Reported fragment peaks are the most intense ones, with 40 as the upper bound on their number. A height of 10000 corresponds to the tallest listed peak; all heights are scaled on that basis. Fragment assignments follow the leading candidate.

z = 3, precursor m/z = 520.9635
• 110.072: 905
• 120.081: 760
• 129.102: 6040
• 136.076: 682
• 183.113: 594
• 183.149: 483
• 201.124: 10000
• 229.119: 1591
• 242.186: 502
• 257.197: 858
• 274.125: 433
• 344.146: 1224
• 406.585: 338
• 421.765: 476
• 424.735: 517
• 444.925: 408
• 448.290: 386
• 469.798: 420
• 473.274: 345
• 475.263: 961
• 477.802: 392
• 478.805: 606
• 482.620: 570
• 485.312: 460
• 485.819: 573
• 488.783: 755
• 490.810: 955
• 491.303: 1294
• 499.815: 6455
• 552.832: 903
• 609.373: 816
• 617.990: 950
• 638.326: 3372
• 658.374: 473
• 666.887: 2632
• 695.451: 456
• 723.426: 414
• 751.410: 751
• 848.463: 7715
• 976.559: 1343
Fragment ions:
m/z 201.124: a2
m/z 848.463: y7
m/z 638.326: y5
m/z 666.887: y11++
m/z 229.119: b2
m/z 976.559: y8
m/z 344.146: b3
m/z 475.263: y4
m/z 552.832: y9++
m/z 257.197: int(KK)
m/z 609.373: y10++
m/z 488.783: y8++
m/z 751.410: y6
m/z 136.076: imm(Y)
m/z 482.620: y12+++
m/z 424.735: y7++
m/z 242.186: int(LK)
m/z 658.374: y11-NH3++
m/z 485.312: int(DLKK)
m/z 723.426: y12++
m/z 444.925: y11+++
m/z 406.585: y10+++
Peptide: DLDLKKPIYQRTA - very strong
Mods: none | Formula: C70H117N19O21 | Error: +1.0 ppm | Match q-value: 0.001 | Source protein: S-adenosylmethionine synthase isoform type-2 (MAT2A, P31153) | Species: Homo sapiens | Order not shown by the fragments: Q10-A13

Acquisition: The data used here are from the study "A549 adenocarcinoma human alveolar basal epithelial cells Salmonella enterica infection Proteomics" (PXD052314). Species in the dataset: Escherichia coli and Homo sapiens. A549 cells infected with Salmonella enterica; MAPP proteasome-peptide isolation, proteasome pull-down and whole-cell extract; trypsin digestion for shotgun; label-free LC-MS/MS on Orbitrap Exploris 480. The sample: strain: A549; material: cells. There was no protease digestion in this experiment. Instrument: Orbitrap Exploris 480 (fragmentation by HCD).